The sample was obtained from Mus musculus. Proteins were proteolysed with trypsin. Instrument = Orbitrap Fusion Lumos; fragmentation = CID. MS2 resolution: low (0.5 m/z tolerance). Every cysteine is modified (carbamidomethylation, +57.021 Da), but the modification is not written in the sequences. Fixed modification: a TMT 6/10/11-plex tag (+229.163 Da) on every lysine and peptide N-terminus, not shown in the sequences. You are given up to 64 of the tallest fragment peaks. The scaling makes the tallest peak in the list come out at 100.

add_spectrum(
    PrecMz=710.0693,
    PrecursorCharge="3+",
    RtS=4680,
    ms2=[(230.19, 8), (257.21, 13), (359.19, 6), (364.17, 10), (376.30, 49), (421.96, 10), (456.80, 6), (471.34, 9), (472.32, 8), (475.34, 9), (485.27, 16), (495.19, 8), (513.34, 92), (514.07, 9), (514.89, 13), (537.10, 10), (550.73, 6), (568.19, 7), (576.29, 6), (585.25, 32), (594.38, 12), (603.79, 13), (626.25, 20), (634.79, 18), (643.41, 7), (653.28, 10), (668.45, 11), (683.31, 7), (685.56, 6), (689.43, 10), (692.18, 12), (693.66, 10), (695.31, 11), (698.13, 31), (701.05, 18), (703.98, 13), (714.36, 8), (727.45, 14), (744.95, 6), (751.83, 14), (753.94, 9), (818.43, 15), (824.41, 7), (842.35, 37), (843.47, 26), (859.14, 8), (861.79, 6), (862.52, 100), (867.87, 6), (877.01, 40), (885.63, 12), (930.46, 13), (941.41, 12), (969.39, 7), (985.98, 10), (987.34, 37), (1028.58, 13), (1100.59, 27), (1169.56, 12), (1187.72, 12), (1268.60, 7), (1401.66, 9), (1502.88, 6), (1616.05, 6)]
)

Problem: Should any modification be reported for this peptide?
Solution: No, nothing to report.

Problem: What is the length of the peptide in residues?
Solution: Residue count: 15.

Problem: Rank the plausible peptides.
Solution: ELLEESGLSVDTLHK
P(correct): 0.99

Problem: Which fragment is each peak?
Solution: 257.21 y2++ | 364.17 y4++ | 376.30 y1 | 421.96 y5++ | 471.34 y6++ | 485.27 b7-H2O++ | 513.34 y2 | 514.89 y7++ | 550.73 b8++ | 585.25 b9-H2O++ or b3 | 594.38 b9++ | 626.25 y3 | 643.41 y10++ | 714.36 b4 | 727.45 y4 | 751.83 b12++ | 824.41 y5-H2O | 842.35 y5 | 867.87 b14-H2O++ | 877.01 b14++ | 885.63 y14++ | 930.46 b6 | 941.41 y6 | 987.34 b7 | 1028.58 y7 | 1100.59 b8 | 1169.56 b9-H2O | 1187.72 b9 | 1401.66 b11 | 1502.88 b12

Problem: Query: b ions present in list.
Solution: b4, b6, b7, b8, b9, b11, b12 and b14.

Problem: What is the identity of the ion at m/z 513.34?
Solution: It is y2 at m/z 513.34: the last 2 residues (HK), charge 1+.